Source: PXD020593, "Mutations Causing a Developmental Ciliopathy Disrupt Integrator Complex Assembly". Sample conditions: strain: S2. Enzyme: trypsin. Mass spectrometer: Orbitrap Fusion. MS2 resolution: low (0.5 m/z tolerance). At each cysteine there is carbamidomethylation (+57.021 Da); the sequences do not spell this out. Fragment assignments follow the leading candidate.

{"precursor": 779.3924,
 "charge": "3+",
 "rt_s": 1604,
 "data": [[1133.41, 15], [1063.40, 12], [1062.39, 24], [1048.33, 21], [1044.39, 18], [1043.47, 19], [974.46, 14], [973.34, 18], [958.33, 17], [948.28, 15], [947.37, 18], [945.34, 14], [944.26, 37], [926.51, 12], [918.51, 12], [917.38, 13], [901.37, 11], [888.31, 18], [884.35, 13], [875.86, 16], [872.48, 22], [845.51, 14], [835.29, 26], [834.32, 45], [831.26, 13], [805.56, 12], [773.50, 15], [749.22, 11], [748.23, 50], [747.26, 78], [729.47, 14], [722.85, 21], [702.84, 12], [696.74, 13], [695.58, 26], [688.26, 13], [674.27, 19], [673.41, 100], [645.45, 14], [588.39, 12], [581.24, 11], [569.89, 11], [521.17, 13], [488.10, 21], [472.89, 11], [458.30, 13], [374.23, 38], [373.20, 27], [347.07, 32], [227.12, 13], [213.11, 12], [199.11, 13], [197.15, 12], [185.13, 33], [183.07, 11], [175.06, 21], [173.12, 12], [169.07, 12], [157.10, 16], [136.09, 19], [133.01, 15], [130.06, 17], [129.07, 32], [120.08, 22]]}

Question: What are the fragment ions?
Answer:
m/z 175.06: y1
m/z 521.17: y4
m/z 747.26: y6
m/z 834.32: y7
m/z 947.37: y8
m/z 1062.39: y9
m/z 1133.41: y10
m/z 197.15: b2
m/z 488.10: b4
m/z 831.26: b7
m/z 472.89: b8(2+)
m/z 1043.47: b9
m/z 695.58: b12(2+)
m/z 169.07: a2
m/z 374.23: y3 or y6(2+)
m/z 773.50: prec-18(3+)
m/z 120.08: Imm-F
m/z 136.09: Imm-Y
m/z 835.29: y7+i
m/z 1063.40: y9+i

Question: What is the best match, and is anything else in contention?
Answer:
  VPYKDVELVCADLSPEFAQR (0.99)

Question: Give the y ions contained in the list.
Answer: y1, y4, y6, y7, y8, y9 and y10.